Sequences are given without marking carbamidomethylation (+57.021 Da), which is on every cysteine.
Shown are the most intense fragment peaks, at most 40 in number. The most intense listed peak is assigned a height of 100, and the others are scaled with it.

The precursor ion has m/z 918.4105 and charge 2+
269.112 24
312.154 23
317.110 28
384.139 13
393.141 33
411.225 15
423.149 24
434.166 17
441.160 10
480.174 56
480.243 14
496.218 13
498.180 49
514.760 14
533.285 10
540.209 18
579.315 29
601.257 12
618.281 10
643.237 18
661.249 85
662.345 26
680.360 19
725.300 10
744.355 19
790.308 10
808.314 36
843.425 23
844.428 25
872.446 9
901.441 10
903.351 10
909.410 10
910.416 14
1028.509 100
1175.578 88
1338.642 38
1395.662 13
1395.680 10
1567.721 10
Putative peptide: DMDELKKEVSM(+15.99)DDHK
Confidence: 0.30
Runners-up: DM(+15.99)DELKKEVSMDDHK 0.15; none of these 0.55
Same sequence; the site is what is uncertain.
Measured neutral mass: 1834.806 Da
Annotated peaks (first sequence): 496.218: y4-H2O; 661.249: y5; 909.410: precursor-H2O++; 1175.578: b10

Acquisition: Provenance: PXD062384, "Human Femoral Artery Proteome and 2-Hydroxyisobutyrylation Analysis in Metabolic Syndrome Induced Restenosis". Species: Homo sapiens. The protein sample was treated with trypsin for digestion. Instrument | timsTOF Pro. Processing: isotope clusters collapsed and converted to charge 1; other peaks left as measured.